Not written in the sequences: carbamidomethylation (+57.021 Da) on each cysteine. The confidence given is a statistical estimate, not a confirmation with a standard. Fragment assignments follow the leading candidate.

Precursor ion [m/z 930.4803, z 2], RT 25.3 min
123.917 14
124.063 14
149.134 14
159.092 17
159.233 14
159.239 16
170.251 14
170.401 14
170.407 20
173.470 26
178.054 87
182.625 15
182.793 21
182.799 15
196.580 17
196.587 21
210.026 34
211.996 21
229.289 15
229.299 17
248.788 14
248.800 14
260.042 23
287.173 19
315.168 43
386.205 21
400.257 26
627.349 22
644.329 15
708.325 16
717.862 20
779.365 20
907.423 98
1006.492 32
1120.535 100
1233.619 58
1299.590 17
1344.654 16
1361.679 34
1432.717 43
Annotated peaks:
y6+	708.325
y7+	779.365
y9+	907.423
y10+	1006.492
y11+	1120.535
y12+	1233.619
y13+	1361.679
y14+	1432.717
b4+	315.168
b7+	627.349
y13-NH3+	1344.654
a4+	287.173
Rank 1: LSGGIAQINVGAATEAEMK [secure, 99%]
PTMs: none; Explained intensity: 46%; Protein match: Chaperonin GroEL (groEL, Q1PZK4); Position in protein: 372-390; Precursor neutral mass: 1858.946 Da; Order not fixed by the main ion series: L1-G4, G11-A12, T14-K19

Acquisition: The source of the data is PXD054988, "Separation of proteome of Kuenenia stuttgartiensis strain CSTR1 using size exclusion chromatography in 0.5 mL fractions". Sampled organism(s): Candidatus Kuenenia stuttgartensis. Recorded for this sample: run type: fraction series; strain: CSTR1; material: cell extract; extract: size exclusion fraction F17 (0.5 mL); fraction: F17. Digestion protease: trypsin. These are HCD spectra acquired on Orbitrap Fusion.